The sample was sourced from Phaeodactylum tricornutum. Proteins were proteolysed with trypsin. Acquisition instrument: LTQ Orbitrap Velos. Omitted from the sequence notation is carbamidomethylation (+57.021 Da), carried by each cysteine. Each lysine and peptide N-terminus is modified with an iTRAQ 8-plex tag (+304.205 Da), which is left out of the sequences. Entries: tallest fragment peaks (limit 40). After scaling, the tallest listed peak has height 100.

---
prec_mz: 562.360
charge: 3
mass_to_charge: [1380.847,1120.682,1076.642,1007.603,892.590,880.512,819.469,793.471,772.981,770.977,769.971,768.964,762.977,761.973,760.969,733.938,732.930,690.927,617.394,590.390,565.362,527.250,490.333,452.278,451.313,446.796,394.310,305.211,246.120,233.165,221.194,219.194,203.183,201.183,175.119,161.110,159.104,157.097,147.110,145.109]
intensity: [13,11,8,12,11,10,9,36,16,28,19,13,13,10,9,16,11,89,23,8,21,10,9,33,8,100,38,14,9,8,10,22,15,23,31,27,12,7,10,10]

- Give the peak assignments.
  y1 175.119; whole tag 305.211; y5^2 446.796; b1 452.278; b2 565.362; y2-NH3 590.390; y8^2 617.394; b4 793.471; b5 880.512; y5 892.590; y6 1007.603; y7 1120.682

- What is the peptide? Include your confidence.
  #1 FLLDSVVKR: very high, 99%

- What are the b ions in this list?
  b1, b2, b4 and b5.

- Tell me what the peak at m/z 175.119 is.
  The identity of the m/z 175.119 peak is y1: the last residue (R), charge 1+.

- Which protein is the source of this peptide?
  Uncharacterized protein (PTTT1_LOCUS26633, A0A8J9S7S7), residues 122 to 130.